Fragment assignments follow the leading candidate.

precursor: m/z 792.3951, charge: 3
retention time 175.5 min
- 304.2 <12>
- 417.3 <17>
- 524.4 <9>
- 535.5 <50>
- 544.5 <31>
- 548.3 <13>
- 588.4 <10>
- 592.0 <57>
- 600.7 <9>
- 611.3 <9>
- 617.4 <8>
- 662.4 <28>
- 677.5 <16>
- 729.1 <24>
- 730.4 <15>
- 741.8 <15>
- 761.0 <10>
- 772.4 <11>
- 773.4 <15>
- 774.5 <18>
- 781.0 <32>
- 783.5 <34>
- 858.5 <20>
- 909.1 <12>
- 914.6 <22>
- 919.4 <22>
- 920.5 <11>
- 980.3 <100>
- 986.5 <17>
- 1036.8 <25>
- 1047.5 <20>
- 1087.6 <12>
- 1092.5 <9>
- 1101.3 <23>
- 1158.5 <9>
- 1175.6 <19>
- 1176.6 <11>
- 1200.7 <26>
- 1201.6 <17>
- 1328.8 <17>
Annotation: 304.2 (y2) | 417.3 (y3) | 524.4 (y8 2+) | 544.5 (b7 2+) | 548.3 (y4) | 588.4 (y9 2+) | 592.0 (b8-H2O 2+) | 617.4 (b3) | 662.4 (y5) | 729.1 (b10 2+) | 730.4 (b4) | 772.4 (y6-H2O) | 773.4 (y6-NH3) | 858.5 (b5) | 914.6 (b13 2+) | 919.4 (y7) | 920.5 (y7 M+1) | 980.3 (b14 2+) | 986.5 (b6) | 1036.8 (b15 2+) | 1047.5 (y8) | 1087.6 (b7) | 1101.3 (b16 2+) | 1158.5 (y9-NH3) | 1175.6 (y9) | 1176.6 (y9 M+1) | 1200.7 (b8) | 1201.6 (b8 M+1) | 1328.8 (b9)
ID: [+229.1629]-EEELQQTLQQEQNMLER (99%)
Modified residues: a TMT 6/10/11-plex tag on the N-terminus; Elemental formula: C95[13C]4H164N27[15N]O37S; Protein match: Plectin (Plec, P30427); Position in protein: 2202-2218; Species: Rattus norvegicus; Measured neutral mass: 2374.163 Da; Residues the ladder does not order: E1-E3, E11-Q12

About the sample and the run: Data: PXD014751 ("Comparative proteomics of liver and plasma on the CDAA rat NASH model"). The analysed material came from Rattus norvegicus. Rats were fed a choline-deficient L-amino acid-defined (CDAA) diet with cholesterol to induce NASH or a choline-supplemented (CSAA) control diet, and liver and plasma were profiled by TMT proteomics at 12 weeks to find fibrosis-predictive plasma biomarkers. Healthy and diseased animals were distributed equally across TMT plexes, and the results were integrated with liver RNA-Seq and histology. Recorded for this sample: strain: Han Wistar (RjHan:WI); time: 12 weeks on diet; diet: CDAA and CSAA animals mixed in one TMT plex. The enzyme used for digestion was trypsin. Instrument and fragmentation method: Orbitrap Fusion Lumos, CID. Fragment tolerance: 0.5 m/z.